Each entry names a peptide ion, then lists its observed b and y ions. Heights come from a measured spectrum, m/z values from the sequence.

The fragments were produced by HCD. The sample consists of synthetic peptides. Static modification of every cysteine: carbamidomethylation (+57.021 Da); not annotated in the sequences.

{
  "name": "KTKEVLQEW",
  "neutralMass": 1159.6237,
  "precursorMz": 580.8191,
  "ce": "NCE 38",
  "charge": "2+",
  "ions": {"205.097": [1000, "y1+"], "230.150": [180, "b2+"], "334.140": [94, "y2+"], "350.224": [69, "b6++"], "358.245": [90, "b3+"], "414.253": [22, "b7++"], "462.198": [44, "y3+"], "478.774": [28, "b8++"], "487.287": [106, "b4+"], "586.356": [322, "b5+"], "699.440": [360, "b6+"], "827.499": [281, "b7+"], "956.541": [162, "b8+"]}
}

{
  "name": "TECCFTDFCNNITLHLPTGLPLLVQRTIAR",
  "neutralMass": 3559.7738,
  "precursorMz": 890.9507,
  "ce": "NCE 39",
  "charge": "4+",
  "ions": {"175.119": [215, "y1+"], "231.098": [175, "b2+"], "246.156": [20, "y2+"], "372.727": [24, "y6++"], "391.128": [132, "b3+"], "460.288": [25, "y4+"], "551.159": [25, "b4+"], "583.872": [85, "y10++"], "640.414": [21, "y11++"], "668.925": [36, "y12++"], "719.449": [36, "y13++"], "767.975": [1000, "y14++"], "824.517": [319, "y15++"], "893.047": [269, "y16++"], "949.589": [117, "y17++"], "1000.112": [273, "y18++"], "1056.654": [68, "y19++"], "1166.737": [39, "y10+"], "1250.713": [44, "y22++"], "1381.760": [38, "y24++"], "1534.943": [57, "y14+"]}
}

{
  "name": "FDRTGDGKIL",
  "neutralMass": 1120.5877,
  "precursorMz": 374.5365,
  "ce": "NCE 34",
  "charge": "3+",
  "ions": {"132.102": [1000, "y1+"], "210.106": [51, "b3++"], "245.186": [880, "y2+"], "263.103": [104, "b2+"], "373.281": [79, "y3+"], "419.204": [242, "b3+"], "430.302": [149, "y4+"], "487.767": [188, "y9++"], "495.754": [107, "b9++"], "520.251": [28, "b4+"], "577.273": [110, "b5+"], "692.300": [548, "b6+"], "749.321": [354, "b7+"], "877.416": [154, "b8+"]}
}

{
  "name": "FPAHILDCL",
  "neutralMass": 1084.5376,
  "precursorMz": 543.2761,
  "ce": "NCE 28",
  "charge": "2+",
  "ions": {"132.102": [506, "y1+"], "245.128": [83, "b2+"], "283.658": [16, "b5++"], "292.133": [697, "y2+"], "316.166": [24, "b3+"], "340.200": [33, "b6++"], "397.713": [398, "b7++"], "407.159": [203, "y3+"], "453.224": [227, "b4+"], "469.742": [250, "y8++"], "477.729": [253, "b8++"], "520.244": [78, "y4+"], "566.309": [436, "b5+"], "633.328": [32, "y5+"], "679.393": [436, "b6+"], "770.387": [47, "y6+"], "794.420": [1000, "b7+"], "841.424": [156, "y7+"], "938.476": [242, "y8+"], "954.450": [580, "b8+"]}
}

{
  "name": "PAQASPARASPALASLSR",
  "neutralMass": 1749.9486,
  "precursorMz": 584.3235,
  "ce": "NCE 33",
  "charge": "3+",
  "ions": {"169.097": [306, "b2+"], "175.119": [130, "y1+"], "262.151": [27, "y2+"], "297.156": [263, "b3+"], "368.193": [62, "b4+"], "375.235": [23, "y3+"], "390.212": [30, "b8++"], "407.743": [38, "y8++"], "455.225": [35, "b5+"], "462.267": [110, "y4+"], "469.246": [67, "b10++"], "533.304": [158, "y5+"], "552.278": [28, "b6+"], "553.291": [62, "b12++"], "600.346": [31, "y12++"], "646.388": [61, "y6+"], "648.873": [545, "y13++"], "692.389": [516, "y14++"], "717.425": [38, "y7+"], "727.907": [705, "y15++"], "791.937": [1000, "y16++"], "814.478": [86, "y8+"], "827.455": [809, "y17++"], "937.485": [37, "b10+"]}
}

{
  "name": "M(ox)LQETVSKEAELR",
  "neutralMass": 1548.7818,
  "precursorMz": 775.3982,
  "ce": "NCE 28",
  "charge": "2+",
  "ions": {"175.119": [287, "y1+"], "261.127": [314, "b2+"], "288.203": [828, "y2+"], "389.185": [521, "b3+"], "417.246": [89, "y3+"], "488.283": [300, "y4+"], "516.788": [56, "y9++"], "518.228": [250, "b4+"], "581.309": [53, "y10++"], "617.325": [330, "y5+"], "619.276": [162, "b5+"], "645.338": [774, "y11++"], "701.880": [248, "y12++"], "718.344": [87, "b6+"], "745.420": [331, "y6+"], "832.452": [1000, "y7+"], "931.521": [606, "y8+"], "1032.568": [826, "y9+"], "1062.514": [112, "b9+"], "1161.611": [848, "y10+"], "1262.593": [207, "b11+"], "1289.670": [432, "y11+"]}
}

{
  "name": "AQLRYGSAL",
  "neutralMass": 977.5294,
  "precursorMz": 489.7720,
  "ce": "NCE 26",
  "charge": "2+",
  "ions": {"132.102": [419, "y1+"], "200.103": [390, "b2+"], "203.139": [222, "y2+"], "290.171": [17, "y3+"], "313.187": [33, "b3+"], "345.190": [6, "b6++"], "347.193": [12, "y4+"], "388.706": [96, "b7++"], "390.224": [7, "y7++"], "424.225": [102, "b8++"], "454.253": [56, "y8++"], "469.288": [118, "b4+"], "510.256": [48, "y5+"], "632.352": [53, "b5+"], "666.357": [224, "y6+"], "689.373": [107, "b6+"], "776.405": [464, "b7+"], "779.441": [1000, "y7+"], "847.442": [829, "b8+"], "907.500": [25, "y8+"]}
}

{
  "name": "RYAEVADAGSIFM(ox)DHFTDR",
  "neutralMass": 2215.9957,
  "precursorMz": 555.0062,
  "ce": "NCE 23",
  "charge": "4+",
  "ions": {"175.119": [39, "y1+"], "310.164": [57, "b5++"], "345.682": [139, "b6++"], "391.209": [49, "b3+"], "395.678": [11, "y6++"], "399.850": [38, "y9+++"], "403.196": [162, "b7++"], "428.861": [12, "y10+++"], "438.714": [96, "b8++"], "467.225": [23, "b9++"], "471.547": [55, "y12+++"], "509.889": [19, "y13+++"], "510.741": [22, "b10++"], "520.251": [440, "b4+"], "538.262": [50, "y4+"], "542.729": [353, "y8++"], "599.271": [180, "y9++"], "619.320": [721, "b5+"], "642.788": [316, "y10++"], "643.293": [215, "b17+++"], "671.298": [1000, "y11++"], "675.321": [22, "y5+"], "690.357": [255, "b6+"], "706.817": [352, "y12++"], "764.330": [545, "y13++"], "799.849": [119, "y14++"], "805.384": [450, "b7+"], "876.421": [20, "b8+"], "937.383": [21, "y7+"], "1020.474": [19, "b10+"], "1084.452": [46, "y8+"]}
}

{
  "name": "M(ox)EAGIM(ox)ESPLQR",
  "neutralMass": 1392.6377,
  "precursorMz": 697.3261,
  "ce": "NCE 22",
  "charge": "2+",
  "ions": {"175.119": [198, "y1+"], "277.085": [768, "b2+"], "303.178": [104, "y2+"], "348.122": [601, "b3+"], "405.144": [200, "b4+"], "416.262": [18, "y3+"], "438.716": [39, "y7++"], "495.258": [37, "y8++"], "513.314": [739, "y4+"], "518.228": [437, "b5+"], "523.769": [41, "y9++"], "559.287": [445, "y10++"], "600.346": [435, "y5+"], "623.808": [22, "y11++"], "729.389": [448, "y6+"], "794.306": [197, "b7+"], "876.424": [1000, "y7+"], "881.338": [280, "b8+"], "989.508": [173, "y8+"], "1046.530": [968, "y9+"], "1091.475": [67, "b10+"], "1117.567": [647, "y10+"], "1219.533": [112, "b11+"], "1246.610": [42, "y11+"]}
}

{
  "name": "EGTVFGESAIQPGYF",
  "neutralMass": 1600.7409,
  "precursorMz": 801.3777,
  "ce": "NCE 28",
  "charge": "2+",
  "ions": {"166.086": [95, "y1+"], "288.119": [45, "b3+"], "329.150": [209, "y2+"], "386.171": [41, "y3+"], "387.187": [25, "b4+"], "483.224": [1000, "y4+"], "534.256": [25, "b5+"], "591.277": [20, "b6+"], "611.282": [86, "y5+"], "720.320": [42, "b7+"], "807.352": [33, "b8+"], "878.389": [99, "b9+"], "991.473": [155, "b10+"], "1119.532": [201, "b11+"], "1273.606": [57, "b13+"]}
}

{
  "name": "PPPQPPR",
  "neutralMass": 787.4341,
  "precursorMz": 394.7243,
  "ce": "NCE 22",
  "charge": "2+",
  "ions": {"175.119": [13, "y1+"], "195.113": [92, "b2+"], "297.672": [219, "y5++"], "346.198": [1000, "y6++"], "369.224": [85, "y3+"], "420.224": [15, "b4+"], "497.283": [17, "y4+"], "594.336": [400, "y5+"], "691.389": [151, "y6+"]}
}

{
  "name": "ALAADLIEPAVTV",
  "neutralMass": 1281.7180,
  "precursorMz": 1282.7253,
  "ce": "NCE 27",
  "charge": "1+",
  "ions": {"185.128": [36, "b2+"], "219.134": [39, "y2+"], "256.166": [71, "b3+"], "318.202": [51, "y3+"], "327.203": [66, "b4+"], "389.239": [14, "y4+"], "442.230": [404, "b5+"], "486.292": [994, "y5+"], "555.314": [1000, "b6+"], "615.335": [251, "y6+"], "668.398": [569, "b7+"], "728.419": [18, "y7+"], "797.440": [597, "b8+"], "841.503": [6, "y8+"], "894.493": [38, "b9+"], "965.530": [122, "b10+"], "1064.599": [119, "b11+"], "1165.646": [30, "b12+"]}
}

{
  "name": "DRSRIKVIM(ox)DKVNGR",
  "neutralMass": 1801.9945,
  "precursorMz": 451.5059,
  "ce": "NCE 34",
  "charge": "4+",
  "ions": {"175.119": [1000, "y1+"], "223.130": [34, "y4++"], "232.140": [142, "y2+"], "258.138": [47, "b4++"], "272.135": [38, "b2+"], "287.177": [91, "y5++"], "314.680": [15, "b5++"], "346.183": [864, "y3+"], "378.727": [64, "b6++"], "410.892": [38, "b10+++"], "418.208": [23, "y7++"], "428.262": [58, "b7++"], "430.252": [31, "y11+++"], "445.252": [964, "y4+"], "453.591": [85, "b11+++"], "482.285": [434, "y12+++"], "484.804": [102, "b8++"], "486.613": [77, "b12+++"], "511.296": [28, "y13+++"], "524.284": [22, "y9++"], "558.321": [84, "b9++"], "573.347": [85, "y5+"], "615.835": [167, "b10++"], "679.882": [39, "b11++"], "688.374": [72, "y6+"]}
}